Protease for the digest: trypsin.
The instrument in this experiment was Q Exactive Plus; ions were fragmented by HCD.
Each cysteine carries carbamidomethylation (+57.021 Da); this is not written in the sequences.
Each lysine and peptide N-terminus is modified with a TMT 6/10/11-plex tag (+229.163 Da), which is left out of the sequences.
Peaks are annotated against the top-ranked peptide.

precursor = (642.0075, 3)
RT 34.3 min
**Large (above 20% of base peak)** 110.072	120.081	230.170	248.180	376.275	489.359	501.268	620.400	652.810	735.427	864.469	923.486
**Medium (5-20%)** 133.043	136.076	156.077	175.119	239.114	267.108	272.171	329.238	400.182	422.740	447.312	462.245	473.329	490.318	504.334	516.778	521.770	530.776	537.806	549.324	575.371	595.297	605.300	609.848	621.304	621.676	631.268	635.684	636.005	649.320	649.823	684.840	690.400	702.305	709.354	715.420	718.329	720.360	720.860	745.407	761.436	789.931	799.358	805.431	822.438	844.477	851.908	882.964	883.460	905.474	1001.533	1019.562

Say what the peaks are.
376.28 → y1 +K
489.36 → y2 +I
620.40 → y3 +M
735.43 → y4 +D
864.47 → y5 +E
1001.53 → y6 +H
501.27 → y6 2+
329.24 → b1 +V
549.32 → b3 +GY
709.35 → b4 +C
822.44 → b5 +L
923.49 → b6 +T
530.78 → b7 2+ +H
595.30 → b8 2+ +E
652.81 → b9 2+ +D
718.33 → b10 2+ +M
905.47 → b6-H2O
521.77 → b7-H2O 2+
636.01 → precursor-H2O 3+
239.11 → int. TH
267.11 → int. HE
110.07 → Imm-H
133.04 → Imm-C(cam)
136.08 → Imm-Y
230.17 → cleaved tag

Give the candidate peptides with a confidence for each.
1. VGYCLTHEDMIK (99%)

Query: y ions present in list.
y1, y2, y3, y4, y5 and y6.